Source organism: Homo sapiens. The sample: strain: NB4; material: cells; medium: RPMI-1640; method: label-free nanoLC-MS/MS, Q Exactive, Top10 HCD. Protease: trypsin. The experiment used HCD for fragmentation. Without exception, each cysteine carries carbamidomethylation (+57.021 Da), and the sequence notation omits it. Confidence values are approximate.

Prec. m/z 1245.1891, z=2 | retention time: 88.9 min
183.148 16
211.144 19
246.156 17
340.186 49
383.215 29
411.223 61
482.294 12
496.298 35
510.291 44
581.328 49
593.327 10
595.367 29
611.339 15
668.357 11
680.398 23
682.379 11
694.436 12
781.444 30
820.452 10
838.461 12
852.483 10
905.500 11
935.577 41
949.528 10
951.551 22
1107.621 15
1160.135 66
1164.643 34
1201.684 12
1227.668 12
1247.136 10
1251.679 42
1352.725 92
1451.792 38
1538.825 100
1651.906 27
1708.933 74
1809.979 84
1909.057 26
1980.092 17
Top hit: AVPLEAVTGLSVTSGGDQLVVLHAR
Posterior probability: 0.99
Mods: none | Elemental formula: C109H185N31O35 | Monoisotopic mass: 2488.3649 Da | Precursor mass error: -0.5 ppm | Matched intensity: 94% | Bonds covered: 18 of 24 | Protein match: Unconventional myosin-Ig (MYO1G, B0I1T2) | Measured neutral mass: 2488.364 Da
Annotated peaks:
183.148 16 internal-PL-CO
211.144 19 internal-PL
246.156 17 y2
340.186 49 internal-PLE
383.215 29 y3
411.223 61 internal-PLEA
482.294 12 a5
496.298 35 y4
510.291 44 b5
581.328 49 b6
593.327 10 unknown
595.367 29 y5
611.339 15 internal-PLEAVT
668.357 11 y13-NH3(2+)
680.398 23 b7
682.379 11 unknown
694.436 12 y6
781.444 30 b8
820.452 10 b9-H2O
838.461 12 b9
852.483 10 unknown
905.500 11 y18(2+)
935.577 41 y8
949.528 10 unknown
951.551 22 b10
1107.621 15 y10
1160.135 66 y23(2+)
1164.643 34 y11
1201.684 12 unknown
1227.668 12 unknown
1247.136 10 unknown
1251.679 42 y12
1352.725 92 y13
1451.792 38 y14
1538.825 100 y15
1651.906 27 y16
1708.933 74 y17
1809.979 84 y18
1909.057 26 y19
1980.092 17 y20